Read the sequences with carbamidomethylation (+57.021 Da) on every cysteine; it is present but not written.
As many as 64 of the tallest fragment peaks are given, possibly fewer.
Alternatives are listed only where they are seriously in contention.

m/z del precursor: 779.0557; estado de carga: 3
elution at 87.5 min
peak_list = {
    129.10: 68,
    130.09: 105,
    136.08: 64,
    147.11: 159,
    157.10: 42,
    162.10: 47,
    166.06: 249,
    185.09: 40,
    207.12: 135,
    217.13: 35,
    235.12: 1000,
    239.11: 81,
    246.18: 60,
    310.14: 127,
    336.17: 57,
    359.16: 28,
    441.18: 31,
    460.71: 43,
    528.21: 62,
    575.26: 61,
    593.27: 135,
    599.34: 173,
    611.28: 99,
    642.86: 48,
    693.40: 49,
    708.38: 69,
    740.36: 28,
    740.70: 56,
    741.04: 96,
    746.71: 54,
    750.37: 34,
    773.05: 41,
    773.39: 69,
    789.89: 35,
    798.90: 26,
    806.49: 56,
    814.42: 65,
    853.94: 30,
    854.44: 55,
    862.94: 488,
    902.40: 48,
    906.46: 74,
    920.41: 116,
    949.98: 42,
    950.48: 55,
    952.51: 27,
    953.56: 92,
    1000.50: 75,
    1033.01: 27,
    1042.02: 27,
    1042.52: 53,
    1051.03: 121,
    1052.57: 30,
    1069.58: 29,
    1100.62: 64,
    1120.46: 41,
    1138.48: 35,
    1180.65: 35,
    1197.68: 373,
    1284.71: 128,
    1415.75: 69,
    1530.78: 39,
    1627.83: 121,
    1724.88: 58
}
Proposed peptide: PHTTSSPPDMSPFFLRQYVK
P(correct): 99%
Modified residues: none | Share of listed intensity explained: 86%
Ions assigned: 129.10 -> y1-H2O; 130.09 -> y1-NH3; 136.08 -> imm(Y); 147.11 -> y1; 157.10 -> SP-CO internal; 185.09 -> SP internal; 207.12 -> a2; 235.12 -> b2; 239.11 -> HT internal; 246.18 -> y2; 310.14 -> PPD internal; 336.17 -> b3; 441.18 -> PPDM internal; 460.71 -> b9++; 528.21 -> PPDMS internal; 593.27 -> b6-H2O; 599.34 -> y9++; 611.28 -> b6; 642.86 -> y10++; 693.40 -> y5; 708.38 -> y11++; 746.71 -> y19+++; 773.05 -> p-H2O+++; 773.39 -> p-H2O+++ 13C; 806.49 -> y6; 814.42 -> y13++; 853.94 -> y14-H2O++; 854.44 -> y14-NH3++; 862.94 -> y14++; 902.40 -> b9-H2O; 906.46 -> y15++; 920.41 -> b9; 949.98 -> y16++; 950.48 -> y16++ 13C; 953.56 -> y7; 1000.50 -> y17++; 1042.02 -> y18-H2O++; 1042.52 -> y18-H2O++ 13C; 1051.03 -> y18++; 1100.62 -> y8; 1120.46 -> b11-H2O; 1138.48 -> b11; 1180.65 -> y9-NH3; 1197.68 -> y9; 1284.71 -> y10; 1415.75 -> y11; 1530.78 -> y12; 1627.83 -> y13; 1724.88 -> y14

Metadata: The peptides result from digestion with trypsin. The spectra come from Orbitrap Exploris 480, and fragmentation was by HCD.